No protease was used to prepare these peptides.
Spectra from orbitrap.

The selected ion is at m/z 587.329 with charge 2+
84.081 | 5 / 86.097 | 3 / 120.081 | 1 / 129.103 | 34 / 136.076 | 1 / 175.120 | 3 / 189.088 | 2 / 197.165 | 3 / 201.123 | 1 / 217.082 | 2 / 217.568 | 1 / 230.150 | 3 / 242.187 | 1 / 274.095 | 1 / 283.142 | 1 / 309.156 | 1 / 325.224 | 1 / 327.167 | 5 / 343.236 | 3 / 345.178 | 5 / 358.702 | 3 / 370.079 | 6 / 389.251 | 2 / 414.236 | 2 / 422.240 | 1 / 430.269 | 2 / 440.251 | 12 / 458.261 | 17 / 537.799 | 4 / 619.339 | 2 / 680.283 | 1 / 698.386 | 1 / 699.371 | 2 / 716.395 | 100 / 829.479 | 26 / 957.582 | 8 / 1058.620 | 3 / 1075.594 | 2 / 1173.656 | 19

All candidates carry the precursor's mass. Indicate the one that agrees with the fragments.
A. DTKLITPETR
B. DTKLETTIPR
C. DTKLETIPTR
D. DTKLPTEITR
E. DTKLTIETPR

D fits best.

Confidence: almost certain, 99%
Annotation: y1 (175.120); y3 (389.251); y5 (619.339); y6 (716.395); y6++ (358.702); y7 (829.479); y8 (957.582); y9 (1058.620); b2 (217.082); b3 (345.178); b4 (458.261); y6-H2O (698.386); y6-NH3 (699.371); b3-H2O (327.167); b4-H2O (440.251); a2 (189.088); a4 (430.269); parent (1173.656); internal-TK (230.150); internal-KL (242.187); internal-TKL-H2O (325.224); internal-TKL (343.236); Imm-K-NH3 (84.081); Imm-L/I (86.097)